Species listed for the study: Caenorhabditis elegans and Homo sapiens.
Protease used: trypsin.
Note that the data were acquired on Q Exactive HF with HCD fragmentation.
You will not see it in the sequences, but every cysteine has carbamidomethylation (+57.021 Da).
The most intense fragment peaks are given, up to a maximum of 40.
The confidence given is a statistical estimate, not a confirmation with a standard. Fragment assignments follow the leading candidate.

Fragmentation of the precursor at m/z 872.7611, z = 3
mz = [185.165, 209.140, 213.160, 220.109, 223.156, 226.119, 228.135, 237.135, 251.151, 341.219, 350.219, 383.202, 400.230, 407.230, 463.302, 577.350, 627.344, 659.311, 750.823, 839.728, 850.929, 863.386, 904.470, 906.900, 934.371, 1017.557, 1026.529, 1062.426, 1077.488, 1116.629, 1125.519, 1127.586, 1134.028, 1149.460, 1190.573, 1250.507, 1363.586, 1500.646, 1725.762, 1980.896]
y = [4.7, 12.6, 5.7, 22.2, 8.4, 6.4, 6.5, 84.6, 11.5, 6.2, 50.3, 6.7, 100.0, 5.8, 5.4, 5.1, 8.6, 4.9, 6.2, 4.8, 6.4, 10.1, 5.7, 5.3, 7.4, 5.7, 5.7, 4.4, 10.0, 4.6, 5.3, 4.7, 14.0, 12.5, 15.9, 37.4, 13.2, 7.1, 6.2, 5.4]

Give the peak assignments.
400.23 y3; 659.31 y6; 934.37 y8; 1062.43 y9; 1149.46 y10; 1250.51 y11; 1363.59 y12; 1500.65 y13; 750.82 y13++; 1725.76 y15; 863.39 y15++; 906.90 y16++; 1077.49 y19++; 1134.03 y20++; 1190.57 y21++; 237.14 b2; 350.22 b3; 463.30 b4; 577.35 b5; 627.34 b11++; 383.20 y3-NH3; 1125.52 y20-NH3++; 209.14 a2; 223.16 HL-CO internal; 226.12 PQ internal; 228.14 LN internal; 251.15 HL internal; 341.22 LLN internal

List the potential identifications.
VHLLNLNSPQHITSQN(+0.98)CSGDPQR
Confidence: 95%

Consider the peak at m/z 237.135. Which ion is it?
At m/z 237.135: b2, corresponding to the first 2 residues (VH), charge 1+.

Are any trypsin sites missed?
No.

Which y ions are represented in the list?
y3, y6, y8, y9, y10, y11, y12, y13, y15, y16, y19, y20 and y21.

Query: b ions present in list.
b2, b3, b4, b5 and b11.